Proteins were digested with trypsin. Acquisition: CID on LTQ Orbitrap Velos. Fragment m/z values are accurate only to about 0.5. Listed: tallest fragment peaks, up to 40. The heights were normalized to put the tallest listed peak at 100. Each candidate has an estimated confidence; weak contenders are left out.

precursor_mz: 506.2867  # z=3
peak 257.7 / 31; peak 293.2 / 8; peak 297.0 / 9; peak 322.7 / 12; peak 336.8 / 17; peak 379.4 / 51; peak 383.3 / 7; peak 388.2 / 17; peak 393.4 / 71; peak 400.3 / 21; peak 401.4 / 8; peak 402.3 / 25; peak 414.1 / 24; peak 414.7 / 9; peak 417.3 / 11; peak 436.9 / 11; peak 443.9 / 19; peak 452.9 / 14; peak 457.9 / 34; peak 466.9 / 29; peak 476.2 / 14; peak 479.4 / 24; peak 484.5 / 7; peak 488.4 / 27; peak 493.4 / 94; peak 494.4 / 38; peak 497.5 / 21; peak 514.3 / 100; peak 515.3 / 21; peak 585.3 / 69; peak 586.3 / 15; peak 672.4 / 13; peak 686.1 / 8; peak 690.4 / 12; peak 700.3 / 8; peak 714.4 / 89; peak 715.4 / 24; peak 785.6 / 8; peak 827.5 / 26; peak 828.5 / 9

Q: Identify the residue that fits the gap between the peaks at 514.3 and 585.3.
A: Difference 71.0, in line with alanine (A) (residue mass 71.0).

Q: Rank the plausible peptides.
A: EKHVPVIEAPAQAK, probability 0.99

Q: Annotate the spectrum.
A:
y(5)^2+ 257.7
y(6)^2+ 293.2
b(7)-H2O^2+ 393.4
b(7)^2+ 402.3
y(8)^2+ or y(12)-H2O^3+ 414.7
y(4) 417.3
b(13)^3+ or b(8)-H2O^2+ 457.9
b(8)^2+ 466.9
b(4)-H2O 476.2
b(9)-H2O^2+ 493.4
y(5) 514.3
y(5) iso1 515.3
y(6) 585.3
b(6)-H2O 672.4
b(13)^2+ 686.1
b(6) 690.4
y(7) 714.4
y(7) iso1 715.4
b(7)-H2O 785.6
y(8) 827.5
y(8) iso1 828.5

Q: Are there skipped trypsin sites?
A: 1 altogether: after K2.

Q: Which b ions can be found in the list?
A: b6, b7, b8 and b13.

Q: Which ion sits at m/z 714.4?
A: The signal at m/z 714.4 is annotated y(7): the last 7 residues (EAPAQAK), charge 1+.